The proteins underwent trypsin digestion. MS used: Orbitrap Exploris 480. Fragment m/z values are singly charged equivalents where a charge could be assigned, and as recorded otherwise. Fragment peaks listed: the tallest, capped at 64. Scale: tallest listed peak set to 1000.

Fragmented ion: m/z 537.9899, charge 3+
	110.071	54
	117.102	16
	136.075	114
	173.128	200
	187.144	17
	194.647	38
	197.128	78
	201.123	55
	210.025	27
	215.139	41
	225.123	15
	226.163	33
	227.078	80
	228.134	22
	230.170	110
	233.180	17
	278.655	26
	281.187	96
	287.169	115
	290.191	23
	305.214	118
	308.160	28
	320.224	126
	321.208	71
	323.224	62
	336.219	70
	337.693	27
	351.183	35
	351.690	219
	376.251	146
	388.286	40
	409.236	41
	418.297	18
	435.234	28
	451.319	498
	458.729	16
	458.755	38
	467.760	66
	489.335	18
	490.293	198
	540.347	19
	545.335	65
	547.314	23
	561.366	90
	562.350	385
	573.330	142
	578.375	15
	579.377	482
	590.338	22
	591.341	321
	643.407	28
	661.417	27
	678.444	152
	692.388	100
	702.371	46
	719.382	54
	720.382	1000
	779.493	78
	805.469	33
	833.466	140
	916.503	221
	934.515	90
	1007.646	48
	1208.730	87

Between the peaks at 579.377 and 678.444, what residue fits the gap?
A residue mass of 99.068, that of valine (V), matches the observed gap of 99.067.

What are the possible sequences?
(tmtpro)-ANTEITVQK(tmtpro) (0.99)

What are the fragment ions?
720.382 → b4
451.319 → y1
579.377 → y2
562.350 → y2-NH3
591.341 → b3
916.503 → b6-H2O
173.128 → int(TV-CO)
490.293 → b2
678.444 → y3
376.251 → b1
573.330 → b3-H2O
833.466 → b5
305.214 → whole tag
692.388 → a4
561.366 → y2-H2O
934.515 → b6
779.493 → y4
197.128 → int(IT-H2O)
201.123 → int(TV)
702.371 → b4-H2O
215.139 → int(IT)
805.469 → a5
226.163 → y1++
661.417 → y3-NH3
290.191 → y2++
228.134 → int(VQ)
187.144 → int(IT-CO)

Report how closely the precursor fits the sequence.
Since the calculated m/z is 537.9902, the error works out to -0.6 ppm.

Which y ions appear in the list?
y1, y2, y3 and y4.

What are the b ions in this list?
b1, b2, b3, b4, b5 and b6.